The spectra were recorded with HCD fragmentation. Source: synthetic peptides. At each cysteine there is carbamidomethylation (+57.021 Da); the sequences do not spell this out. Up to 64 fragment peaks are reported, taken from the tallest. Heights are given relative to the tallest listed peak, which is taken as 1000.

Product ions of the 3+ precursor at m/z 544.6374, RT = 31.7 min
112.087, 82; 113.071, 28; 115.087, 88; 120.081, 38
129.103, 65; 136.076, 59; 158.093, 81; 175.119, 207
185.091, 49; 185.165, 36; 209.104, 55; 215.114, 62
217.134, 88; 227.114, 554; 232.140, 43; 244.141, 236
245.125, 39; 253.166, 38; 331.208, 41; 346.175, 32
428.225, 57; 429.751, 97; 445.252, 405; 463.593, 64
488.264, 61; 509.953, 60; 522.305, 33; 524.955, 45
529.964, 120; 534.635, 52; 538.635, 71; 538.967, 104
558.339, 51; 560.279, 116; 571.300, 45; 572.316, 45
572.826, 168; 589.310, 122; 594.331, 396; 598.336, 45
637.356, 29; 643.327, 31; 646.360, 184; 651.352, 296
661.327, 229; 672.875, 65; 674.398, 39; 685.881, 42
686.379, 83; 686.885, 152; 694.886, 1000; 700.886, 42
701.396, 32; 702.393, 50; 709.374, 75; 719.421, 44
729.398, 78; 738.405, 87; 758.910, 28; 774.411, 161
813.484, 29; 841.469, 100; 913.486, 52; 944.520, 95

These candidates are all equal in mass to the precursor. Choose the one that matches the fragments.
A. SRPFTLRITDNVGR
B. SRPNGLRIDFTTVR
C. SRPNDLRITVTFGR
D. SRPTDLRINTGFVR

Candidate A.

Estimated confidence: very strong
Ions assigned: [(175.12, "y1"), (232.14, "y2"), (331.21, "y3"), (445.25, "y4"), (560.28, "y5"), (661.33, "y6"), (774.41, "y7"), (522.31, "y9^2"), (572.83, "y10^2"), (646.36, "y11^2"), (694.89, "y12^2"), (463.59, "y12^3"), (244.14, "b2"), (488.26, "b4"), (589.31, "b5"), (702.39, "b6"), (429.75, "b7^2"), (594.33, "b10^2"), (651.35, "b11^2"), (700.89, "b12^2"), (729.40, "b13^2"), (158.09, "y1-NH3"), (215.11, "y2-NH3"), (428.23, "y4-NH3"), (913.49, "y8-NH3"), (637.36, "y11-H2O^2"), (685.88, "y12-H2O^2"), (686.38, "y12-NH3^2"), (227.11, "b2-NH3"), (571.30, "b5-H2O"), (841.47, "b7-NH3"), (674.40, "a6"), (538.64, "precursor-H2O^3"), (538.97, "precursor-NH3^3"), (346.18, "int PFT"), (112.09, "Imm-R-NH3"), (120.08, "Imm-F")]